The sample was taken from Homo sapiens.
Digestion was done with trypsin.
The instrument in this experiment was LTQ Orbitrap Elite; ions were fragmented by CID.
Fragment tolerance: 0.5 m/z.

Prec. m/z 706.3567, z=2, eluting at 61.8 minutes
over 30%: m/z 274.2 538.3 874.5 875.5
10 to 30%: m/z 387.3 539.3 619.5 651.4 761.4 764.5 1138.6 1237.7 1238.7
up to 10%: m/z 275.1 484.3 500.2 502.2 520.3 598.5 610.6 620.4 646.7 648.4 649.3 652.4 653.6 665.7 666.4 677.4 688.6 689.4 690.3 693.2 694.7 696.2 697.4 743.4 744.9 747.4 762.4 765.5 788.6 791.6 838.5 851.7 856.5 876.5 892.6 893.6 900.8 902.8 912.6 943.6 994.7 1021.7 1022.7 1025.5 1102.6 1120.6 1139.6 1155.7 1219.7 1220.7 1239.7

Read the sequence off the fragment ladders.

At charge 2+, a precursor m/z of 706.3567 gives a neutral mass of 1410.699 Da.

y series, read from the C-terminus, starting from water plus a proton (19.018):
y2 274.2: +255.2 = possibly R + V (order not shown)
y3 387.3: +113.1 = L/I
y(n) 538.3: +151.0 = a stretch that the mass alone does not identify
y(n) 651.4: +113.1 = L/I
y(n) 764.5: +113.1 = L/I
y(n) 892.6: +128.1 = K/Q
y(n) 1021.7: +129.1 = E
y(n) 1237.7: +216.0 = possibly D + T, or E + S (order not shown)
Remaining mass between the last y ion and MH+: 174.0 = a gap consistent with S + S

b ladder as read from the N-terminus, with a proton (1.007) as the base:
b(n) 520.3: +519.3 = a stretch that the mass alone does not identify
b(n) 648.4: +128.1 = K/Q
b(n) 761.4: +113.0 = L/I
b(n) 874.5: +113.1 = L/I
b(n) 1025.5: +151.0 = a stretch that the mass alone does not identify
b(n) 1138.6: +113.1 = L/I
Last b ion to whole peptide (MH+, less water): 255.1 = possibly R + V (order not shown)

Partial sequence: (174.0 Da)(216.0 Da)E(K/Q)LL(151.0 Da)L(255.2 Da). Any L could be I.

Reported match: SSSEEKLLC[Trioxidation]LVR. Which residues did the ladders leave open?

- SS: calculated 174.064, observed 174.0
- SE: calculated 216.075, observed 216.0
- C[Trioxidation]: calculated 150.994, observed 151.0
- VR: calculated 255.170, observed 255.2
Calculated mass 1410.702 Da; observed 1410.699 Da.

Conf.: 0.90
Ions assigned: 274.2: y2 | 387.3: y3 | 538.3: y4 | 651.4: y5 | 764.5: y6 | 892.6: y7 | 1021.7: y8 | 1237.7: y10 | 520.3: b5 | 648.4: b6 | 761.4: b7 | 874.5: b8 | 1025.5: b9 | 1138.6: b10 | 747.4: y6-17 | 502.2: b5-18 | 743.4: b7-18 | 856.5: b8-18 | 1120.6: b10-18 | 619.5: y10^2 or b11^2 | 697.4: prec-18^2 | 539.3: y4 M+1 | 652.4: y5 M+1 | 762.4: b7 M+1 | 765.5: y6 M+1 | 875.5: b8 M+1 | 893.6: y7 M+1 | 1022.7: y8 M+1 | 1139.6: b10 M+1 | 1238.7: y10 M+1